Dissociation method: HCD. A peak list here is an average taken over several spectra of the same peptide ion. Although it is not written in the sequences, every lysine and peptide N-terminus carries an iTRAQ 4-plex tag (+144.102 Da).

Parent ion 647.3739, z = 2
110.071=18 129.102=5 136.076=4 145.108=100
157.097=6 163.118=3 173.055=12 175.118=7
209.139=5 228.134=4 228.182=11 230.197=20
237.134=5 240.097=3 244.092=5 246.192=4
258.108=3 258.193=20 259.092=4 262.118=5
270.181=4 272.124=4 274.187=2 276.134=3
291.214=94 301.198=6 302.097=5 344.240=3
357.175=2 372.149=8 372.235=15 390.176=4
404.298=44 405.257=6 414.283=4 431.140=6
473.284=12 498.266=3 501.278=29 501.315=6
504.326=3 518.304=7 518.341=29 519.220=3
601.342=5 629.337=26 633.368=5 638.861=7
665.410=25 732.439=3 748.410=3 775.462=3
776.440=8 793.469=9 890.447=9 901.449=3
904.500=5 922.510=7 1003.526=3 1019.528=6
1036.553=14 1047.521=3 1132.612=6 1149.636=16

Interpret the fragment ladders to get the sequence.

The precursor sits at m/z 647.3739 with charge 2+, so the neutral mass is 1292.733 Da.

y series (read from the C-terminus; start 19.018, water plus a proton):
y1 291.214: +272.196 = K(+144.10)
y2 404.298: +113.084 = L/I
y3 518.341: +114.043 = N
y4 665.410: +147.069 = F
y5 793.469: +128.059 = Q
y6 922.510: +129.041 = E
y7 1036.553: +114.043 = N
Beyond the last y ion, up to the whole peptide (MH+): 257.19 = L/I with the terminal +144.10

b ladder from the N-terminus, baseline proton = 1.007:
b1 258.193: +257.186 = L/I with the terminal +144.10
b2 372.235: +114.042 = N
b3 501.278: +129.043 = E
b4 629.337: +128.059 = Q
b6 890.447: +261.110 = tentatively F + N, order unknown
b7 1003.526: +113.079 = L/I
The whole peptide (MH+ - H2O) lies 272.20 above the last b ion, matching K(+144.10)

matched_peptide = LNEQFNLK; calculated_mass = 1292.733 Da. The masses do not tell L from I, so that choice is not read from the ladders.

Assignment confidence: 99%
Annotation: y1 at 291.214 | y2 at 404.298 | y3 at 518.341 | y4 at 665.410 | y5 at 793.469 | y6 at 922.510 | y7 at 1036.553 | b1 at 258.193 | b2 at 372.235 | b3 at 501.278 | b4 at 629.337 | b6 at 890.447 | b7 at 1003.526 | y1-NH3 at 274.187 | y3-NH3 at 501.315 | y5-NH3 at 776.440 | y6-H2O at 904.500 | y7-NH3 at 1019.528 | a1 at 230.197 | a2 at 344.240 | a3 at 473.284 | a4 at 601.342 | precursor-NH3²⁺ at 638.861 | internal NL at 228.134 | internal EQ-H2O at 240.097 | internal NE at 244.092 | internal EQ at 258.108 | internal FN at 262.118 | internal QF at 276.134 | internal NEQ at 372.149 | internal QFN at 390.176 | internal NEQF at 519.220 | intact tag at 145.108